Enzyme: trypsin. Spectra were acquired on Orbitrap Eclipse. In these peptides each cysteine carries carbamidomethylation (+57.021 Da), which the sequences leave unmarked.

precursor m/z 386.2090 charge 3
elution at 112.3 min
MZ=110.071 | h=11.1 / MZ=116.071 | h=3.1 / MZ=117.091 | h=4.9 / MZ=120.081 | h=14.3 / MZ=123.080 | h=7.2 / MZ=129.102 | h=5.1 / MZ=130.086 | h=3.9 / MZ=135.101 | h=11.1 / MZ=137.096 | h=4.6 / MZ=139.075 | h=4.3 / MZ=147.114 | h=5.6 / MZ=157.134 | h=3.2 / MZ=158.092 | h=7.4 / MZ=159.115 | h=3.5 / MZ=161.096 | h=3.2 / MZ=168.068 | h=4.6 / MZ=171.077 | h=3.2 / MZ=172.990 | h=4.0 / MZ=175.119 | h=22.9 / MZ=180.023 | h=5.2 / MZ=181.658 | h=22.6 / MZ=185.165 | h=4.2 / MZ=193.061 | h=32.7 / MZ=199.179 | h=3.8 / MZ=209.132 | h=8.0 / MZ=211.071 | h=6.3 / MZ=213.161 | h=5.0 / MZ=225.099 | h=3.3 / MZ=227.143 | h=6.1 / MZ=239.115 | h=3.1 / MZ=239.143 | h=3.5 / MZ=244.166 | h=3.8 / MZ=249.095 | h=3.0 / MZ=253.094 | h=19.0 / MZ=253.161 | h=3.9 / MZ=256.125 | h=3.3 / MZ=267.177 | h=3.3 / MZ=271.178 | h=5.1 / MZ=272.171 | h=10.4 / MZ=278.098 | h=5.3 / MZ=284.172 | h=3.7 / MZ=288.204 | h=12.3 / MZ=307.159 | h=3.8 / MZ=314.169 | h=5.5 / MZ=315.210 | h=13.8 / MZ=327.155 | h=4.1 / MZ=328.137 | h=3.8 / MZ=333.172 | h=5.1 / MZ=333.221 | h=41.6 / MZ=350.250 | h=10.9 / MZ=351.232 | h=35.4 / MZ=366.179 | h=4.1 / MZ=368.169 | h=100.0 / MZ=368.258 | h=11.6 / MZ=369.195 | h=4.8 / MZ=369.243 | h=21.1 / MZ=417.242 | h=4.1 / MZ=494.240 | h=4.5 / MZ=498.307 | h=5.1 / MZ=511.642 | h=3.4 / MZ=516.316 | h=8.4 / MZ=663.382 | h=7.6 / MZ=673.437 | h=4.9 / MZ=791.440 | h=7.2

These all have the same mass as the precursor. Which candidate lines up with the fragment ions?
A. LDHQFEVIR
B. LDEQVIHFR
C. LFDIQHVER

A. The counts of b and y ions that match are 7 for A, 1 for B and 1 for C.

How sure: 0.99
Assigned peaks:
- imm. H, 110.071
- imm. F, 120.081
- y(1)-NH3, 158.092
- y(1), 175.119
- y(2)-NH3, 271.178
- y(2), 288.204
- b(3), 366.179
- b(4), 494.240
- y(4)-H2O, 498.307
- y(4), 516.316
- y(5), 663.382
- y(6), 791.440